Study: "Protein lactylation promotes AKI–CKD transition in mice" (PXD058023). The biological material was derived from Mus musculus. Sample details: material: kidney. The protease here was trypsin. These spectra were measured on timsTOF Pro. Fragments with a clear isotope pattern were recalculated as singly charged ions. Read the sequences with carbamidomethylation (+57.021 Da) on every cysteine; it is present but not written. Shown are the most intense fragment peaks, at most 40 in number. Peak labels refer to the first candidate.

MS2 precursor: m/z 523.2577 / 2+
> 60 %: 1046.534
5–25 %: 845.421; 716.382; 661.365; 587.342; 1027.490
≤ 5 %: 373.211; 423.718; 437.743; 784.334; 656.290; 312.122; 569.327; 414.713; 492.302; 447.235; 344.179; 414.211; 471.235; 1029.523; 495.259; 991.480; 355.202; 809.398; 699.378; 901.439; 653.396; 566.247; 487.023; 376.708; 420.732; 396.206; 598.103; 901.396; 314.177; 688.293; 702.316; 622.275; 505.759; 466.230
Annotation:
373.211	y3
587.342	y4
716.382	y5
845.421	y6
355.202	y3-H2O
569.327	y4-H2O
414.211	y6-H2O²⁺
312.122	b3-H2O
656.290	b5-NH3
784.334	b6-H2O
Leading candidate: EAEEK[hydroxyisobutyryl]EPK
How sure: good
Chemical formula: C44H72N10O19 | Precursor mass error: +3.2 ppm | Backbone bonds with an ion: 4 of 7 | Protein's organism: Mus musculus | Observed mass: 1044.501 Da